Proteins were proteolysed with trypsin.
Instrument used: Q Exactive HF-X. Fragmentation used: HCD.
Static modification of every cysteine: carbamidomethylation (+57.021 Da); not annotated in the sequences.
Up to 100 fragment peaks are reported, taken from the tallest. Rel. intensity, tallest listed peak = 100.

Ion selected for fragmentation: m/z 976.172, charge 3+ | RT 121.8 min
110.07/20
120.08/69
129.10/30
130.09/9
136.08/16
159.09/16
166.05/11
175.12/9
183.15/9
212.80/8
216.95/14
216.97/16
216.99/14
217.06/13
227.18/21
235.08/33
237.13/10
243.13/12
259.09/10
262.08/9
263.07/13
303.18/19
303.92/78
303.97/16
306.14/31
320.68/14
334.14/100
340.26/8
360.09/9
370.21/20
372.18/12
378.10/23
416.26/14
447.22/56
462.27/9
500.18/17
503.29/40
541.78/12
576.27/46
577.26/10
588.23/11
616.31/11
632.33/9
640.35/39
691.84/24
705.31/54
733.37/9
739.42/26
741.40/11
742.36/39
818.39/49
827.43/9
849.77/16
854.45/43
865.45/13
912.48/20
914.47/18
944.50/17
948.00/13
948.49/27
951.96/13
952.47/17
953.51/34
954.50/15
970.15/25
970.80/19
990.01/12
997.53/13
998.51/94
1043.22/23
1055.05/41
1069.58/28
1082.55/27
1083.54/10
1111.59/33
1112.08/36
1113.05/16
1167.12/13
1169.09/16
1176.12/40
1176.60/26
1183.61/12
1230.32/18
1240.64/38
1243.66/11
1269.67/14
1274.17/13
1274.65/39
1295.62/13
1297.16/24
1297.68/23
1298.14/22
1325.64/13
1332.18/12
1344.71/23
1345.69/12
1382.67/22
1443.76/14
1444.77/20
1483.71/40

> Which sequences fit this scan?
(+42.01)-SGFLEELLGDKLVTGGGEEVDVHSLGAR
Confidence: probable, 90%
Also possible: none

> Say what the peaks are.
175.12 -> y1; 303.18 -> y3; 416.26 -> y4; 503.29 -> y5; 640.35 -> y6; 320.68 -> y6^2; 739.42 -> y7; 370.21 -> y7^2; 854.45 -> y8; 953.51 -> y9; 1082.55 -> y10; 541.78 -> y10^2; 1325.64 -> y13; 1382.67 -> y14; 691.84 -> y14^2; 1483.71 -> y15; 742.36 -> y15^2; 912.48 -> y18^2; 998.51 -> y20^2; 1055.05 -> y21^2; 1111.59 -> y22^2; 1176.12 -> y23^2; 1240.64 -> y24^2; 334.14 -> b3; 447.22 -> b4; 576.27 -> b5; 705.31 -> b6; 818.39 -> b7; 616.31 -> b11^2; 1344.71 -> b12; 1443.76 -> b13; 733.37 -> y15-H2O^2; 990.01 -> y20-NH3^2; 1167.12 -> y23-H2O^2; 1332.18 -> b26-H2O^2; 306.14 -> a3; 970.15 -> p-H2O^3; 227.18 -> internal LL; 237.13 -> internal VH; 243.13 -> internal LE; 259.09 -> internal EE; 372.18 -> internal LEE; 110.07 -> imm(H); 120.08 -> imm(F); 1444.77 -> b13 isotope